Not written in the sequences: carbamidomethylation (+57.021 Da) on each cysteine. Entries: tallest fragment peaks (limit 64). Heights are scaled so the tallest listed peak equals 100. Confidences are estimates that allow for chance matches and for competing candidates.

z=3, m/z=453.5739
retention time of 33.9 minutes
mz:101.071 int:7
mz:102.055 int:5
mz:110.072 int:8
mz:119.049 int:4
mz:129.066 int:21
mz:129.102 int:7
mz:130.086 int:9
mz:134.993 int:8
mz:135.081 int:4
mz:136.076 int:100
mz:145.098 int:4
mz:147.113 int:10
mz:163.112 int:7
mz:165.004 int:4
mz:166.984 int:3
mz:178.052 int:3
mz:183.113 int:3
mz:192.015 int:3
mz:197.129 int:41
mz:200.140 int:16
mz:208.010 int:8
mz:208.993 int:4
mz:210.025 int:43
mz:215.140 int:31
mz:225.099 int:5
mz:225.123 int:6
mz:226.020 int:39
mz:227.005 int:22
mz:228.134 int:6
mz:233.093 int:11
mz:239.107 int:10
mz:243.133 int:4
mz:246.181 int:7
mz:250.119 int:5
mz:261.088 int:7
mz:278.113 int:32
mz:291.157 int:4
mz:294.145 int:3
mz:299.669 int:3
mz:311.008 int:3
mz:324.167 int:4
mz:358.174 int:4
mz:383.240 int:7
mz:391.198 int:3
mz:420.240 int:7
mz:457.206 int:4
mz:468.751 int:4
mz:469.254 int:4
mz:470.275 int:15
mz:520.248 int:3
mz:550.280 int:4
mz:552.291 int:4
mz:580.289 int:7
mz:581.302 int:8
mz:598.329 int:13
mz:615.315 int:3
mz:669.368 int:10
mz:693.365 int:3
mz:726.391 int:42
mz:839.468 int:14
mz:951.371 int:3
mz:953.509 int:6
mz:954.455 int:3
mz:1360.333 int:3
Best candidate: EIYNLGAQSHVK [99%]
Mods: none
Chemical formula: C60H95N17O19
Calculated mass: 1357.6990 Da
Precursor mass error: +0.6 ppm
Bonds covered: 10 of 11
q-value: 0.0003
Protein: GDP-mannose 4,6 dehydratase (GMDS, O60547)
Precursor neutral mass: 1357.700 Da
Order not fixed by the main ion series: E1-I2
Ions assigned: 136.076 is Y immonium, 726.391 is y7+, 278.113 is internal-YN, 215.140 is a2+, 129.066 is internal-GA, 200.140 is internal-NL-CO, 470.275 is y4+, 839.468 is y8+, 598.329 is y5+, 669.368 is y6+, 147.113 is y1+, 130.086 is y1-NH3+, 110.072 is H immonium, 581.302 is y5-NH3+, 246.181 is y2+, 383.240 is y3+, 129.102 is y1-H2O+, 101.071 is Q immonium, 420.240 is y8++, 953.509 is y9+, 228.134 is internal-NL, 225.123 is b2-H2O+, 225.099 is internal-SH, 102.055 is a1+, 250.119 is internal-YN-CO, 243.133 is b2+, 550.280 is y10-NH3++, 291.157 is y5-NH3++, 469.254 is y9-NH3++ isotope, 468.751 is y9-NH3++, 324.167 is internal-SHV, 391.198 is internal-IYN, 299.669 is y5++, 615.315 is b5-H2O+

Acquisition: The digestion used trypsin. Spectra were acquired by HCD fragmentation; the instrument was Q Exactive.